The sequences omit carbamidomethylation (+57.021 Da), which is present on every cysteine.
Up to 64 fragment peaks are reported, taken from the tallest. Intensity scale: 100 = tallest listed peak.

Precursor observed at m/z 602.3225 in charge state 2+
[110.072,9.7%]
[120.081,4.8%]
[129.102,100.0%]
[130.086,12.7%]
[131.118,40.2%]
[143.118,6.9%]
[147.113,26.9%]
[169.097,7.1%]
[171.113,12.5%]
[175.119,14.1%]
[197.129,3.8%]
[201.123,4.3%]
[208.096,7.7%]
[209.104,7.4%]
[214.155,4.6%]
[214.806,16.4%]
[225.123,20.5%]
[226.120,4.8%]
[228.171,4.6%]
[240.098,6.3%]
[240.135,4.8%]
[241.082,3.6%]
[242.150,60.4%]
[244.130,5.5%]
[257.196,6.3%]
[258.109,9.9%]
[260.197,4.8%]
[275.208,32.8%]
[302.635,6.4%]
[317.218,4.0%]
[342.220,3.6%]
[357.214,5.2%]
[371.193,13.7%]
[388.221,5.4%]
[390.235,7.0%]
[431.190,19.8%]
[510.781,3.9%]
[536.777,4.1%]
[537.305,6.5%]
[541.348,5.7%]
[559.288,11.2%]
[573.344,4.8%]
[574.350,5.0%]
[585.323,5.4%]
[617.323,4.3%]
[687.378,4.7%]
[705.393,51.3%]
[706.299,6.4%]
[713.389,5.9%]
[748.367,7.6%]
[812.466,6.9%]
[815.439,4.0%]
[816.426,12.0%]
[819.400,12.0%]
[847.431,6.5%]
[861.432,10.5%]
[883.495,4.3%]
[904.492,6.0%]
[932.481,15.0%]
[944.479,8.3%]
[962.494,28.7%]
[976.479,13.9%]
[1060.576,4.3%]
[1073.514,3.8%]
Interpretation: LQEQPAFDKK [0.99]
Monoisotopic mass: 1202.6295 Da; Bond coverage: 7 of 9; Source protein: TCTP domain-containing protein (LOC100832998, I1IJL0); Protein's organism: Brachypodium distachyon; Order not shown by the fragments: L1-Q2, P5-A6
Peaks accounted for:
[110.072,9.7%] "?"
[120.081,4.8%] "imm F"
[129.102,100.0%] "y1-H2O"
[130.086,12.7%] "y1-NH3"
[131.118,40.2%] "?"
[143.118,6.9%] "?"
[147.113,26.9%] "y1"
[169.097,7.1%] "?"
[171.113,12.5%] "?"
[175.119,14.1%] "?"
[197.129,3.8%] "?"
[201.123,4.3%] "?"
[208.096,7.7%] "?"
[209.104,7.4%] "?"
[214.155,4.6%] "a2"
[214.806,16.4%] "?"
[225.123,20.5%] "b2-NH3"
[226.120,4.8%] "?"
[228.171,4.6%] "?"
[240.098,6.3%] "?"
[240.135,4.8%] "?"
[241.082,3.6%] "?"
[242.150,60.4%] "b2"
[244.130,5.5%] "?"
[257.196,6.3%] "y2-H2O"
[258.109,9.9%] "?"
[260.197,4.8%] "?"
[275.208,32.8%] "y2"
[302.635,6.4%] "?"
[317.218,4.0%] "?"
[342.220,3.6%] "?"
[357.214,5.2%] "?"
[371.193,13.7%] "b3"
[388.221,5.4%] "?"
[390.235,7.0%] "y3"
[431.190,19.8%] "PAFD internal"
[510.781,3.9%] "?"
[536.777,4.1%] "y9-H2O²⁺"
[537.305,6.5%] "y4"
[541.348,5.7%] "?"
[559.288,11.2%] "PAFDK internal"
[573.344,4.8%] "?"
[574.350,5.0%] "?"
[585.323,5.4%] "?"
[617.323,4.3%] "?"
[687.378,4.7%] "y6-H2O"
[705.393,51.3%] "y6"
[706.299,6.4%] "?"
[713.389,5.9%] "?"
[748.367,7.6%] "?"
[812.466,6.9%] "?"
[815.439,4.0%] "y7-H2O"
[816.426,12.0%] "y7-NH3"
[819.400,12.0%] "?"
[847.431,6.5%] "?"
[861.432,10.5%] "?"
[883.495,4.3%] "?"
[904.492,6.0%] "?"
[932.481,15.0%] "?"
[944.479,8.3%] "y8-H2O"
[962.494,28.7%] "y8"
[976.479,13.9%] "?"
[1060.576,4.3%] "?"
[1073.514,3.8%] "?"

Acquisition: This one is from Brachypodium distachyon. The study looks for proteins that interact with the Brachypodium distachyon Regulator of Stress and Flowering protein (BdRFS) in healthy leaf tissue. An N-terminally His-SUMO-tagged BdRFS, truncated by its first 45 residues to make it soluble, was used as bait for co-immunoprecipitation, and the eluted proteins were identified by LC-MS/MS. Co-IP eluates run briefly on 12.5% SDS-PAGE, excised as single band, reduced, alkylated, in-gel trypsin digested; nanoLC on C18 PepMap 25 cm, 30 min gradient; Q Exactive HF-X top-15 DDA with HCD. Digest: trypsin. Ion dissociation was performed by HCD.